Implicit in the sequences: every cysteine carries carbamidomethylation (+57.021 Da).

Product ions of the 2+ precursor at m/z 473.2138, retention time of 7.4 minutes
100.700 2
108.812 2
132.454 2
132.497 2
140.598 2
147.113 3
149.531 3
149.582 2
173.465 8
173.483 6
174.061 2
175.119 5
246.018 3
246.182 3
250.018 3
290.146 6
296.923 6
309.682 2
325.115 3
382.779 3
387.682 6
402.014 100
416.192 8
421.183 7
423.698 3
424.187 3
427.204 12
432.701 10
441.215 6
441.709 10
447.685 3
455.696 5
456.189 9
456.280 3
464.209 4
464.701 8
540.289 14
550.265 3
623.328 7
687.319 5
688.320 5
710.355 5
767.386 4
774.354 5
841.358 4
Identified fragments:
m/z 175.119: y1
m/z 290.146: y2
m/z 427.204: y3
m/z 540.289: y4
m/z 687.319: y5
m/z 774.354: y6
m/z 387.682: y6^2
m/z 416.192: y7^2
m/z 623.328: y5-CH4SO
m/z 710.355: y6-CH4SO
m/z 441.215: prec-CH4SO^2
m/z 464.209: prec-H2O^2
m/z 464.701: prec-NH3^2
Sequences that fit:
1. NGSM[Oxidation]LHDR | 0.99
Modifications: oxidation on M4
Precursor error: -0.4 ppm
Bonds covered: 7 of 7
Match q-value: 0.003
Protein match: Poly(A) binding protein Pab2 (pab2, B6K794)
Residues: 119-126
Species: Schizosaccharomyces japonicus
Order not fixed by the main ion series: none

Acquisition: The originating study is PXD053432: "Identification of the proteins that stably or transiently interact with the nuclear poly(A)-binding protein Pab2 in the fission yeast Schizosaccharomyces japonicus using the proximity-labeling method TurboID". Sample species: Schizosaccharomyces japonicus. The study asks which proteins stably or transiently associate with the nuclear poly(A)-binding protein Pab2 in fission yeast Schizosaccharomyces japonicus, as part of work on Pab2's role in centromeric heterochromatin. Biotinylated proteins from a strain expressing Pab2-TurboID were compared with those from the untagged parental strain. Sample conditions: material: vegetative cells; genotype: Pab2-TurboID fusion; treatment: bait: Pab2-TurboID proximity labeling; extract: streptavidin enrichment of biotinylated proteins. For digestion, trypsin was used. The peptide ions were fragmented by HCD; the mass spectrometer was Orbitrap Fusion.